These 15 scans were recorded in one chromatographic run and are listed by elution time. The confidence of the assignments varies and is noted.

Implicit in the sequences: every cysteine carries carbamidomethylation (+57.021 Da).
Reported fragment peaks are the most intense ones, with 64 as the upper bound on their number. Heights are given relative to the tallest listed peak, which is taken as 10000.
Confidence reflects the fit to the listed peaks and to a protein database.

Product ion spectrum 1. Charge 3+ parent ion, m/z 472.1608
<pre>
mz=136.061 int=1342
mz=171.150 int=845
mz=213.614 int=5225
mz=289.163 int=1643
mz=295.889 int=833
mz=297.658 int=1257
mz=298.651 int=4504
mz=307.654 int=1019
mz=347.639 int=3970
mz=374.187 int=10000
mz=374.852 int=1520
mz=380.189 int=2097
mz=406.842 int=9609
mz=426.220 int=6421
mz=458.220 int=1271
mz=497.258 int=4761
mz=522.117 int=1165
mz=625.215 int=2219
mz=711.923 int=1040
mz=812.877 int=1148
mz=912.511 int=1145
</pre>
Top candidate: S[+79.9663]RSY[+79.9663]S[+79.9663]PAHNR, probability 25% or S[+79.9663]RS[+79.9663]YS[+79.9663]PAHNR, probability 20% or S[+79.9663]RS[+79.9663]Y[+79.9663]SPAHNR, probability 15% or SRS[+79.9663]Y[+79.9663]S[+79.9663]PAHNR, probability 15% or another sequence or form, probability 25%
Peaks accounted for, assuming the first: 289.163 y2, 426.220 y3, 213.614 y3++, 497.258 y4, 297.658 y5++

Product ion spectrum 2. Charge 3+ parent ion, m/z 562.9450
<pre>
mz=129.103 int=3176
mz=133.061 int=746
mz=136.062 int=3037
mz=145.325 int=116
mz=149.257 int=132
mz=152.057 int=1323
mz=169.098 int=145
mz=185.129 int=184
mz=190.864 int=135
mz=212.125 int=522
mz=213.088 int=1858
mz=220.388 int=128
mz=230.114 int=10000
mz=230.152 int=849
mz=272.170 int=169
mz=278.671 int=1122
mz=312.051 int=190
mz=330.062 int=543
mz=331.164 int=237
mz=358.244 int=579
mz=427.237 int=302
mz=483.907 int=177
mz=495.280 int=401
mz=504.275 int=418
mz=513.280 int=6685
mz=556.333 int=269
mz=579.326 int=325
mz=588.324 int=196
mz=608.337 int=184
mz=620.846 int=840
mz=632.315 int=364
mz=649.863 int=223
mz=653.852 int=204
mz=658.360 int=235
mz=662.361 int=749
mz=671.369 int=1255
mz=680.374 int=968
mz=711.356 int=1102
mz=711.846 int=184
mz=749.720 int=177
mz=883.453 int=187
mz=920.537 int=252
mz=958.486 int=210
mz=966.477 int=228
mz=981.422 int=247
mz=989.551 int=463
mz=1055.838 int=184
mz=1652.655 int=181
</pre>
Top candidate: KTKPPRPDS[+79.9663]PATTPN, probability 99%
Theoretical neutral mass: 1685.8138 Da
Bonds covered: 6 of 14
Termini: one end was not made by the enzyme
Peaks accounted for: 133.061 y1, 230.114 y2, 331.164 y3, 230.152 b2, 358.244 b3, 920.537 b8, 213.088 y2-NH3, 989.551 b9-H3PO4, 495.280 b9-H3PO4++, 579.326 b11-H3PO4++, 680.374 b13-H3PO4++

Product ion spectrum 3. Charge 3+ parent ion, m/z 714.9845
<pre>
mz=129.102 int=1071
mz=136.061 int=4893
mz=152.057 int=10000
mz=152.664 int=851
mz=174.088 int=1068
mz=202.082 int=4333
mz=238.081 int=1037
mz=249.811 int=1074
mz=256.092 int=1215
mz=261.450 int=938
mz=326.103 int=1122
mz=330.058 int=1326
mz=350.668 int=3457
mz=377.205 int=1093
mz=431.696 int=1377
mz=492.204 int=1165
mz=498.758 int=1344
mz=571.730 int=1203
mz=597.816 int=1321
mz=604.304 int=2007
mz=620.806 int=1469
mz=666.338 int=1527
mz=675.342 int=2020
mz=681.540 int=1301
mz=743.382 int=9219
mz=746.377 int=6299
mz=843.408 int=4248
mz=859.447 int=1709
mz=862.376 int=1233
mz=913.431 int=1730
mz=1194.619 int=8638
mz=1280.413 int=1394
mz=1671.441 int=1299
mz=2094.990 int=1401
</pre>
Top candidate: NSASMS[+79.9663]PGHPTHLAAAASAER, probability 98%
Theoretical neutral mass: 2141.9314 Da
Bonds covered: 8 of 20
Termini: one end was not made by the enzyme
Peaks accounted for: 604.304 y6, 675.342 y7, 746.377 y8, 498.758 y10++, 1194.619 y12, 597.816 y12++, 666.338 y13++, 743.382 y15++, 202.082 b2, 843.408 y17-H3PO4++, 256.092 b3-NH3, 174.088 a2

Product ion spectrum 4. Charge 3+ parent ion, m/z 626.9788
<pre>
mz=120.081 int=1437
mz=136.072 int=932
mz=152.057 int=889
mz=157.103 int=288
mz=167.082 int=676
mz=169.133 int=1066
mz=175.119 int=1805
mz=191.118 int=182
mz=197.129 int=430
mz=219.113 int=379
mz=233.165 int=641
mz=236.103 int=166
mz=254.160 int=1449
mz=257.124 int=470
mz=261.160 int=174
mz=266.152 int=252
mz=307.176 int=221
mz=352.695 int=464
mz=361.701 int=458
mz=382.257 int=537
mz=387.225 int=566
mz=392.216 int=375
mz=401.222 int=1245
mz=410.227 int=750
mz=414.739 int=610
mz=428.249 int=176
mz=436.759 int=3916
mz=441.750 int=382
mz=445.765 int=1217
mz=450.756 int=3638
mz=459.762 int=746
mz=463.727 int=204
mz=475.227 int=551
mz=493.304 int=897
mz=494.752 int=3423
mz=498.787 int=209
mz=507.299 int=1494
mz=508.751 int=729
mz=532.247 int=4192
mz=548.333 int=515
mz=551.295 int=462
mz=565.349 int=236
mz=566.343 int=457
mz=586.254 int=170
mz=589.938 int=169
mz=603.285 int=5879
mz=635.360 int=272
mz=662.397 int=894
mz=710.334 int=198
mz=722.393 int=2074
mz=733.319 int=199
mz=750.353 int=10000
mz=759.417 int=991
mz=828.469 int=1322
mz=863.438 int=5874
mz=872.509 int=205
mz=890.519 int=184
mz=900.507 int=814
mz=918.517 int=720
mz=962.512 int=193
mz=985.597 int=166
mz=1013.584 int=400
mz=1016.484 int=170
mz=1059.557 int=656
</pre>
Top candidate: RPKPSSS[+79.9663]PVIFAGGQDR, probability 65% or RPKPSS[+79.9663]SPVIFAGGQDR, probability 30%
Peaks accounted for, assuming the first: 175.119 y1, 475.227 y4, 532.247 y5, 603.285 y6, 750.353 y7, 863.438 y8, 962.512 y9, 1059.557 y10, 254.160 b2, 382.257 b3, 566.343 b5, 1016.484 b9, 508.751 b9++, 586.254 y6-NH3, 548.333 b5-H2O, 635.360 b6-H2O, 722.393 b7-H3PO4, 361.701 b7-H3PO4++, 410.227 b8-H3PO4++, 918.517 b9-H3PO4, 459.762 b9-H3PO4++, 169.133 internal-PV-CO, 191.118 internal-FA-CO, 197.129 internal-PV, 219.113 internal-FA, 233.165 internal-IF-CO, 261.160 internal-IF, 120.081 imm. F

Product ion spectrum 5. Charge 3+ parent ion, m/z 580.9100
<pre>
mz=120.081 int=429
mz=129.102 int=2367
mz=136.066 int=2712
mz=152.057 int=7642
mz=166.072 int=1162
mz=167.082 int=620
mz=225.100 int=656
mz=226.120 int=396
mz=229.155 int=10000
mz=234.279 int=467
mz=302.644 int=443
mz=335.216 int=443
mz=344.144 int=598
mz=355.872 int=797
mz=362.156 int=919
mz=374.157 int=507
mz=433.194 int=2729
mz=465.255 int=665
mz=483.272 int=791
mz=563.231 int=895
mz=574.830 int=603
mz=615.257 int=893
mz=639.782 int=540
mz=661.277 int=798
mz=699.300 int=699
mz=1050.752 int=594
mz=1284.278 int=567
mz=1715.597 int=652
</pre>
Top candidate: SHHAPMS[+79.9663]PGSSGGGGQPL, probability 70% or SHHAPMSPGS[+79.9663]SGGGGQPL, probability 10% or SHHAPMSPGSS[+79.9663]GGGGQPL, probability 10%
Peaks accounted for, assuming the first: 229.155 y2, 225.100 b2, 362.156 b3, 433.194 b4, 661.277 b6, 344.144 b3-H2O, 615.257 b14-H3PO4++, 226.120 internal-QP

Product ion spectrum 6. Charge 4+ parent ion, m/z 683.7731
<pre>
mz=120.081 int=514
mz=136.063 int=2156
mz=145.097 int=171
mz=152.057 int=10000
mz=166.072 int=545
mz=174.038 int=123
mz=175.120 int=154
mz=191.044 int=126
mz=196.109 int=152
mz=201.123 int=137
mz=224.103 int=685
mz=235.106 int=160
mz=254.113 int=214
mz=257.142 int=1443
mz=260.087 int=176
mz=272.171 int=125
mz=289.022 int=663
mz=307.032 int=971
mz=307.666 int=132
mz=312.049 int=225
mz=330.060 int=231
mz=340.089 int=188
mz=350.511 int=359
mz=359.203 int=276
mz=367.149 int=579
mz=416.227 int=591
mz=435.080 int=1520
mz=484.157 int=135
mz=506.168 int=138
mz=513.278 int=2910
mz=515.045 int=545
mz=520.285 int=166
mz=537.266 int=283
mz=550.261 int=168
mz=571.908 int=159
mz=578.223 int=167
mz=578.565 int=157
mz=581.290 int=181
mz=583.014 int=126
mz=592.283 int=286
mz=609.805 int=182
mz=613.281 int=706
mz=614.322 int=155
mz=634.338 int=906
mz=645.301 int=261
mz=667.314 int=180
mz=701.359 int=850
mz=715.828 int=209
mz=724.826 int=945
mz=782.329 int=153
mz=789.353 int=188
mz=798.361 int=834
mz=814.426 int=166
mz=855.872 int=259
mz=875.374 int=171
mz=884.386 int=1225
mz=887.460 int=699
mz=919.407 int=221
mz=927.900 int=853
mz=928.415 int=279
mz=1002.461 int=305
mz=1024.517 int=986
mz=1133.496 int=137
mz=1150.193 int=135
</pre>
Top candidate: ATS[+79.9663]PS[+79.9663]SSVSGDFDDGHHSVSTPGPSR at M+1, probability 35% or ATS[+79.9663]PSS[+79.9663]SVSGDFDDGHHSVSTPGPSR at M+1, probability 20% or ATS[+79.9663]PSSS[+79.9663]VSGDFDDGHHSVSTPGPSR at M+1, probability 20% or AT[+79.9663]SPS[+79.9663]SSVSGDFDDGHHSVSTPGPSR at M+1, probability 10% or another sequence or form, probability 15%
Peaks accounted for, assuming the first: 175.120 y1, 359.203 y3, 416.227 y4, 513.278 y5, 257.142 y5++, 614.322 y6, 307.666 y6++, 701.359 y7, 887.460 y9, 1024.517 y10, 581.290 y11++, 609.805 y12++, 667.314 y13++, 724.826 y14++, 798.361 y15++, 855.872 y16++, 884.386 y17++, 927.900 y18++, 340.089 b3, 715.828 y14-H2O++, 789.353 y15-H2O++, 875.374 y17-H2O++, 506.168 b5-H3PO4, 145.097 a2, 260.087 internal-SGD, 120.081 imm. F

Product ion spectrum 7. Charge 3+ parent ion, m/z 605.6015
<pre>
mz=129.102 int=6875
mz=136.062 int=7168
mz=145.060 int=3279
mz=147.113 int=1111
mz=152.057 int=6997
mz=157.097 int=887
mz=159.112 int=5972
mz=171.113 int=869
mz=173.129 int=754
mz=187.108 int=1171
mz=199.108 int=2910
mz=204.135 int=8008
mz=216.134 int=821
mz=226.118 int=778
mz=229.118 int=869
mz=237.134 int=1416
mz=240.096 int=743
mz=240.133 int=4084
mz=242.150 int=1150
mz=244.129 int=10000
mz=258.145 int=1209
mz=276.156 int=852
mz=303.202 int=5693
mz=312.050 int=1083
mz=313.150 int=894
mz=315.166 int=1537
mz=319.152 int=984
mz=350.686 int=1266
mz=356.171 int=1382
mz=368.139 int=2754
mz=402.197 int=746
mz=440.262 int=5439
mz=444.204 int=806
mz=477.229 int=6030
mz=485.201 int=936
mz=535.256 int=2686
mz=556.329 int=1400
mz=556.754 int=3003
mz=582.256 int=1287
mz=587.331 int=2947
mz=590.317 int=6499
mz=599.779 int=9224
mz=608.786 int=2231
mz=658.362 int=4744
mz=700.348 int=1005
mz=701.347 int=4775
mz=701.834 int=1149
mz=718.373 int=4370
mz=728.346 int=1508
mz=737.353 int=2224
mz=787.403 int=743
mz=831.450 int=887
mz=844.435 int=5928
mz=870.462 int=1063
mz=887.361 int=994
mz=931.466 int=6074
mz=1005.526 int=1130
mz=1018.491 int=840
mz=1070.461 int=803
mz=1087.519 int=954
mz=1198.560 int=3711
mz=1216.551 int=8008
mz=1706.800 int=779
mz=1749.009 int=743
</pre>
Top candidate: SGVASVES[+79.9663]SSGEAFHVGK, probability 85% or SGVASVESS[+79.9663]SGEAFHVGK, probability 10%
Theoretical neutral mass: 1813.7884 Da
Bonds covered: 14 of 17
Termini: one end was not made by the enzyme
Peaks accounted for, assuming the first: 147.113 y1, 204.135 y2, 303.202 y3, 440.262 y4, 587.331 y5, 658.362 y6, 787.403 y7, 844.435 y8, 931.466 y9, 1018.491 y10, 145.060 b2, 244.129 b3, 315.166 b4, 402.197 b5, 129.102 y1-H2O, 187.108 y2-NH3, 1087.519 y11-H3PO4, 1216.551 y12-H3PO4, 608.786 y12-H3PO4++, 701.834 y14-H3PO4++, 737.353 y15-H3PO4++, 226.118 b3-H2O, 216.134 a3, 157.097 internal-GV, 171.113 internal-VA, 229.118 internal-VE, 237.134 internal-HV, 240.133 internal-VAS-H2O, 258.145 internal-VAS, 356.171 internal-AFH

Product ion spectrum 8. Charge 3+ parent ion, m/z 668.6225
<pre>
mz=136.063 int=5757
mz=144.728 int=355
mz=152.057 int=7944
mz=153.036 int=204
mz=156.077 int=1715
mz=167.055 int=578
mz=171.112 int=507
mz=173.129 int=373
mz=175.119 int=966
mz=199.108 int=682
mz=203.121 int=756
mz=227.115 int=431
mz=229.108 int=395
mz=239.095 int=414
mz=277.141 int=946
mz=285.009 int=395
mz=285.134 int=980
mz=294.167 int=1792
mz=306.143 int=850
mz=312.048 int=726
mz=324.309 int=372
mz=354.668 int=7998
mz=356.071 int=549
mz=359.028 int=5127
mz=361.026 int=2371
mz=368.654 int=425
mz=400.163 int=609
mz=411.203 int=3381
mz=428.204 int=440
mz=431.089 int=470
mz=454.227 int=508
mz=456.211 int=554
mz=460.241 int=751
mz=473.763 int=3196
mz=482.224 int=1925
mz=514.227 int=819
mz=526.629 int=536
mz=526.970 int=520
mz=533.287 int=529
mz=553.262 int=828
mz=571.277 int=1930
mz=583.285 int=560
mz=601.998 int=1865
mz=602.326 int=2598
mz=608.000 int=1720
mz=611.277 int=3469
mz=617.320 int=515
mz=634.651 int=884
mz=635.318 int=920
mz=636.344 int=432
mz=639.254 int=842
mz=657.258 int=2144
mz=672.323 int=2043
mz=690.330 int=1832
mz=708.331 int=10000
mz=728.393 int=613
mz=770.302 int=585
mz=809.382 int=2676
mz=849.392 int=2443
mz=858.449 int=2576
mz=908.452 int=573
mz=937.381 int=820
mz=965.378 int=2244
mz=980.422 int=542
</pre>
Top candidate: FHDTSS[+79.9663]PLMVTPPSAEAH, probability 65% or FHDTS[+79.9663]SPLMVTPPSAEAH, probability 20% or FHDT[+79.9663]SSPLMVTPPSAEAH, probability 10%
Peaks accounted for, assuming the first: 156.077 y1, 227.115 y2, 514.227 y5, 611.277 y6, 306.143 y6++, 708.331 y7, 354.668 y7++, 809.382 y8, 908.452 y9, 285.134 b2, 400.163 b3, 965.378 b8, 690.330 y7-H2O, 657.258 b6-H3PO4, 937.381 a8, 456.211 internal-PSAEA, 482.224 internal-PPSAE, 553.262 internal-PPSAEA

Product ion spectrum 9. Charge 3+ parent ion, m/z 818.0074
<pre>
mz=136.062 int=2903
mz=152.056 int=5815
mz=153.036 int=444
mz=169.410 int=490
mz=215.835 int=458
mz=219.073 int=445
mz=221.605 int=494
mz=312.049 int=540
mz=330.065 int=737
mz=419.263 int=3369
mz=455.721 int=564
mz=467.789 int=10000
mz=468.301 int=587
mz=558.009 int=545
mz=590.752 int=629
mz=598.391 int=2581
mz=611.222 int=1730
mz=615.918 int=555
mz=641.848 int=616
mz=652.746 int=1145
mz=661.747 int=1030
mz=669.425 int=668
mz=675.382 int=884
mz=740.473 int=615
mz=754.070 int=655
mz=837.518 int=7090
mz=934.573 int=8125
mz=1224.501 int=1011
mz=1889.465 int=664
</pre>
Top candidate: KRES[+79.9663]ES[+79.9663]ES[+79.9663]DETPPAAPQLIK, probability 25% or KRES[+79.9663]ESES[+79.9663]DET[+79.9663]PPAAPQLIK, probability 20% or KRESES[+79.9663]ES[+79.9663]DET[+79.9663]PPAAPQLIK, probability 20% or KRES[+79.9663]ES[+79.9663]ESDET[+79.9663]PPAAPQLIK, probability 15% or another sequence or form, probability 20%
Peaks accounted for, assuming the first: 598.391 y5, 669.425 y6, 740.473 y7, 837.518 y8, 419.263 y8++, 934.573 y9, 467.789 y9++

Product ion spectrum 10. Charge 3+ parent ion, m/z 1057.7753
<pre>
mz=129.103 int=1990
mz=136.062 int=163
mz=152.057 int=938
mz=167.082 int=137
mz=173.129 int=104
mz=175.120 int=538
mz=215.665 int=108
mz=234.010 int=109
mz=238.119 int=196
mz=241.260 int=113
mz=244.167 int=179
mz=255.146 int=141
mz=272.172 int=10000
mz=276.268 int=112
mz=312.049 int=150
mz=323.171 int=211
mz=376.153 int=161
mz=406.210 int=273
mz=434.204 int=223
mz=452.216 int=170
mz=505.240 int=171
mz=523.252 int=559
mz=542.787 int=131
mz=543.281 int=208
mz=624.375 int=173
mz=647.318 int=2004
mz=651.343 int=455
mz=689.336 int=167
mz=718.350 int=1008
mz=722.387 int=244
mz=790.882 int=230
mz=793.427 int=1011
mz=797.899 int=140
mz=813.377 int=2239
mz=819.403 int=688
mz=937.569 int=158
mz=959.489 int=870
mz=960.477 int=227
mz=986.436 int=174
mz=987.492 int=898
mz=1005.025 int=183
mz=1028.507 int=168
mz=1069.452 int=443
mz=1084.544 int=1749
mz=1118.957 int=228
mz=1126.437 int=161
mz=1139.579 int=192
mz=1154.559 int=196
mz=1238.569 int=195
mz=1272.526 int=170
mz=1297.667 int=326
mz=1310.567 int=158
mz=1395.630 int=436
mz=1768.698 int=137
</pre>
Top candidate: AAKPGPAEAPS[+79.9663]PTAS[+79.9663]PSGDAS[+79.9663]PPATAPYDPR, probability 60% or AAKPGPAEAPS[+79.9663]PTAS[+79.9663]PS[+79.9663]GDASPPATAPYDPR, probability 10% or AAKPGPAEAPS[+79.9663]PT[+79.9663]ASPSGDAS[+79.9663]PPATAPYDPR, probability 5% or another sequence or form, probability 25%
Peaks accounted for, assuming the first: 175.120 y1, 272.172 y2, 647.318 y5, 718.350 y6, 819.403 y7, 987.492 y9, 1084.544 y10, 722.387 b8, 793.427 b9, 255.146 y2-NH3, 959.489 b11-H3PO4, 1395.630 b15-H3PO4, 323.171 internal-PGPA, 376.153 internal-PYD, 452.216 internal-PGPAE, 523.252 internal-PGPAEA

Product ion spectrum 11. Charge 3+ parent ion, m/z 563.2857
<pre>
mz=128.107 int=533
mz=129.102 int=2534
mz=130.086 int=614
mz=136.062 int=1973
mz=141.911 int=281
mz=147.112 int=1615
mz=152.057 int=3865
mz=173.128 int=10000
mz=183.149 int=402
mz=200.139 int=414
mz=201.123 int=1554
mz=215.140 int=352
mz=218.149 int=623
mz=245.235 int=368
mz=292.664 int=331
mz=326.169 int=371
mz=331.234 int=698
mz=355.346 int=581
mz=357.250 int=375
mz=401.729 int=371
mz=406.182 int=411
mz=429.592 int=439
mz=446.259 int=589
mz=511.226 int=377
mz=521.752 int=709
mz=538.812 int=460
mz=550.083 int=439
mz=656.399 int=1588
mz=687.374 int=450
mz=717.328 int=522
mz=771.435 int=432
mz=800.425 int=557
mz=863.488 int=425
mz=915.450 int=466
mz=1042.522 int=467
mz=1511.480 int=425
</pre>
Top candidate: SIQGQHTIS[+79.9663]PLDLAK, probability 90% or SIQGQHT[+79.9663]ISPLDLAK, probability 5%
Theoretical neutral mass: 1686.8342 Da
Bonds covered: 7 of 14
Termini: one end was not made by the enzyme
Peaks accounted for, assuming the first: 147.112 y1, 218.149 y2, 331.234 y3, 446.259 y4, 656.399 y6, 201.123 b2, 326.169 b6++, 129.102 y1-H2O, 130.086 y1-NH3, 200.139 y2-H2O, 538.812 y10-H3PO4++, 173.128 a2, 215.140 internal-TI

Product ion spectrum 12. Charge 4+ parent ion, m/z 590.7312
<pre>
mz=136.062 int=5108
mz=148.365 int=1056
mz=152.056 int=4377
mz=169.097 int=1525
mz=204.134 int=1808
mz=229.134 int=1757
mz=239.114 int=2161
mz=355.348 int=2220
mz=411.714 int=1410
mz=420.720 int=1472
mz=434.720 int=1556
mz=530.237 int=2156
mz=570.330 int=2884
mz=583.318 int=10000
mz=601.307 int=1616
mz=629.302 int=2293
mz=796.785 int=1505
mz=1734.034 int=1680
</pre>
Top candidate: HTFSGVAS[+79.9663]VES[+79.9663]SS[+79.9663]GEAFHVGK, probability 30% or HTFSGVAS[+79.9663]VES[+79.9663]S[+79.9663]SGEAFHVGK, probability 25% or HTFSGVAS[+79.9663]VESS[+79.9663]S[+79.9663]GEAFHVGK, probability 25% or HTFSGVASVES[+79.9663]S[+79.9663]S[+79.9663]GEAFHVGK, probability 5%
Peaks accounted for, assuming the first: 204.134 y2, 239.114 b2, 530.237 b5, 629.302 b6, 434.720 b9-H3PO4++, 601.307 a6

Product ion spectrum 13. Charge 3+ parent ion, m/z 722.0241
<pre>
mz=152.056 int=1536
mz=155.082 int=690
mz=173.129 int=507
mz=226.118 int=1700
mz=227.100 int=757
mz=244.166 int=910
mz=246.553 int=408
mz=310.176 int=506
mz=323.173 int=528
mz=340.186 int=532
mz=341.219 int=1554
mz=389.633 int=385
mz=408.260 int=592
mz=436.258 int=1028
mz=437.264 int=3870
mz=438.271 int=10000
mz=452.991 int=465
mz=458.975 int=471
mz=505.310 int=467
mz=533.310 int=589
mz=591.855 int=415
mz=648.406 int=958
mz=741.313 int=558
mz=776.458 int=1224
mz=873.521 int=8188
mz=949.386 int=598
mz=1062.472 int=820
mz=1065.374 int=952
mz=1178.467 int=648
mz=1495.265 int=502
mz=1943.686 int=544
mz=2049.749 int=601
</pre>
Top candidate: ATGDTS[+79.9663]PEPELLPGAPLPPPK, probability 65% or AT[+79.9663]GDTSPEPELLPGAPLPPPK, probability 15% or ATGDT[+79.9663]SPEPELLPGAPLPPPK, probability 10%
Peaks accounted for, assuming the first: 244.166 y2, 341.219 y3, 438.271 y4, 648.406 y6, 776.458 y8, 873.521 y9, 437.264 y9++, 1065.374 b10, 1178.467 b11, 155.082 b2-H2O, 741.313 b8-H3PO4, 226.118 internal-PGA, 323.173 internal-PGAP, 340.186 internal-PEL, 436.258 internal-PGAPL, 533.310 internal-PGAPLP

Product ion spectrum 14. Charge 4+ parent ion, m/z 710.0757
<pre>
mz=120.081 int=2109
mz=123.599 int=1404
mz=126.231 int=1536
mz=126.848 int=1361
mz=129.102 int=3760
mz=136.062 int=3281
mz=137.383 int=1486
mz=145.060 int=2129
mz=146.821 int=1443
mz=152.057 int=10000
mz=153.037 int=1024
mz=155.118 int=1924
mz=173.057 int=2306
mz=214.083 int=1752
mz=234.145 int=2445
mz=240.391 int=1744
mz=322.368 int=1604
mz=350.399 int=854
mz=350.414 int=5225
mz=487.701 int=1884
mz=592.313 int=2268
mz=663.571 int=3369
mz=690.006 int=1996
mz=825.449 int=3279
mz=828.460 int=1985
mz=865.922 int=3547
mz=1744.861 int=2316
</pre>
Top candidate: SGS[+79.9663]LESQSHLLSEMDSDKPFFSLSK at M+1, probability 40% or SGSLES[+79.9663]QSHLLSEMDSDKPFFSLSK at M+1, probability 20% or SGSLESQS[+79.9663]HLLSEMDSDKPFFSLSK at M+1, probability 20% or another sequence or form, probability 20%
Peaks accounted for, assuming the first: 234.145 y2, 825.449 y7, 865.922 y15++, 690.006 y18+++, 145.060 b2, 129.102 y1-H2O, 214.083 b3-H3PO4, 592.313 internal-PFFSL, 120.081 imm. F

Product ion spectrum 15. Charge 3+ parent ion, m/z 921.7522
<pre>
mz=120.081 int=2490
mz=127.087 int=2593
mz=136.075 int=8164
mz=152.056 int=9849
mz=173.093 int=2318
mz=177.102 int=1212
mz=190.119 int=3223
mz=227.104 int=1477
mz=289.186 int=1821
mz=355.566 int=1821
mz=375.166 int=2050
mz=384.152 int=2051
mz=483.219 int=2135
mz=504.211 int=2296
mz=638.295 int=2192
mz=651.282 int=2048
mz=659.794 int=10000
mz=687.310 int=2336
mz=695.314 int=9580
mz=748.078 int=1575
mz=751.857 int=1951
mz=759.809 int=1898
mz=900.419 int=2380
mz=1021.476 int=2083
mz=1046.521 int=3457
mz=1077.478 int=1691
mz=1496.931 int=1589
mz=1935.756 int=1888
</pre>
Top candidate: ATFM[+15.9949]YEQFPELMNMLWS[+79.9663]RMLK at M+1, probability 45% or another sequence or form, probability 55%
Peaks accounted for: 900.419 y6, 695.314 y10++, 751.857 y11++, 173.093 b2, 120.081 imm. F, 136.075 imm. Y

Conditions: The sample is from Homo sapiens. The study asks how bone marrow adipocytes change the signalling of acute lymphoblastic leukaemia cells. Nalm-6 cells were co-cultured with 3T3-L1 adipocytes or pre-adipocytes for 24 or 72 h, then profiled by label-free phosphoproteomics. There were two biological replicates per condition, each injected twice. Conditions of this sample: strain: Nalm-6; material: leukaemia cells isolated from co-culture; health: acute lymphoblastic leukaemia; medium: RPMI 1640 with 10% FBS; extract: phosphopeptides (TiO2 enrichment). The proteins had been digested by trypsin. MS used: Q Exactive.